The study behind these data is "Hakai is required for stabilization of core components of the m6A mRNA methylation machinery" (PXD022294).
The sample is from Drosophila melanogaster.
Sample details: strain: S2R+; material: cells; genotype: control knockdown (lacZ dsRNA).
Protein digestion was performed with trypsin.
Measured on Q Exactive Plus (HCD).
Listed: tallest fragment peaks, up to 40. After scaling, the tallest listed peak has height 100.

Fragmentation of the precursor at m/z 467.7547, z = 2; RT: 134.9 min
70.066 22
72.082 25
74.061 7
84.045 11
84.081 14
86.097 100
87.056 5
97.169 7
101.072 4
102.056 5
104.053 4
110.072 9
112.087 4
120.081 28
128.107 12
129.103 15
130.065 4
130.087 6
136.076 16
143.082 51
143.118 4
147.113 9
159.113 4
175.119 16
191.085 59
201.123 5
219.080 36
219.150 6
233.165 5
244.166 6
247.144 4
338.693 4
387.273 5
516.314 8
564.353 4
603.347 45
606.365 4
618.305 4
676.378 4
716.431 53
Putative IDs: {"SMLSELVR": 0.99}
Mods: none
Chemical formula: C39H71N11O13S
Precursor mass error: -0.5 ppm
Intensity explained: 59%
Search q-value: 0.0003
Source protein: Dynein heavy chain, cytoplasmic (Dhc64C, P37276)
Protein positions: 4440-4447
Observed mass: 933.495 Da
Assigned peaks:
70.066 22 n/a
72.082 25 V immonium
74.061 7 n/a
84.045 11 E-18 immonium
84.081 14 n/a
86.097 100 L/I immonium
87.056 5 n/a
97.169 7 n/a
101.072 4 n/a
102.056 5 E immonium
104.053 4 M immonium
110.072 9 n/a
112.087 4 R-17 immonium
120.081 28 n/a
128.107 12 n/a
129.103 15 n/a
130.065 4 n/a
130.087 6 n/a
136.076 16 n/a
143.082 51 n/a
143.118 4 n/a
147.113 9 n/a
159.113 4 n/a
175.119 16 y1
191.085 59 a2
201.123 5 int LS
219.080 36 b2
219.150 6 n/a
233.165 5 n/a
244.166 6 n/a
247.144 4 n/a
338.693 4 n/a
387.273 5 y3
516.314 8 y4
564.353 4 n/a
603.347 45 y5
606.365 4 n/a
618.305 4 n/a
676.378 4 n/a
716.431 53 y6